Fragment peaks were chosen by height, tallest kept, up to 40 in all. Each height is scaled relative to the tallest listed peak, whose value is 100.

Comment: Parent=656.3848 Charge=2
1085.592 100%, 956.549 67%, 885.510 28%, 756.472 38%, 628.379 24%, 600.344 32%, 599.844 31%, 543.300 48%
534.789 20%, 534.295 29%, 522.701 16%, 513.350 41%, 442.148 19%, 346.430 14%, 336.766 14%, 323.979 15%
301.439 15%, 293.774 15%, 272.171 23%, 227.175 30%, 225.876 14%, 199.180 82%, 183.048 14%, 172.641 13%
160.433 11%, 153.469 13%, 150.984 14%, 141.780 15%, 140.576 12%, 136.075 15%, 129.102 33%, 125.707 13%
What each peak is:
y2	272.171
y4	513.350
y5	628.379
y6	756.472
y7	885.510
y8	956.549
y9	1085.592
y9^2	543.300
y10^2	599.844
b2	227.175
y9-18^2	534.295
y9-17^2	534.789
a2	199.180
y10^2 isotope	600.344
Call: LIEAEKDKLPR
Match confidence: 0.99
Modified residues: none; Chemical formula: C58H102N16O18; Calculated monoisotopic mass: 1310.7558 Da; Mass error: -0.6 ppm; Cleavages seen: 8 of 10; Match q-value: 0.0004; Taxon: Flavobacterium johnsoniae; Observed mass: 1310.755 Da

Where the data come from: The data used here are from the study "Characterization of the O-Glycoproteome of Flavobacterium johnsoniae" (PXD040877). Sample from Flavobacterium johnsoniae UW101. Digestion: trypsin. MS/MS acquired on Orbitrap Fusion Lumos.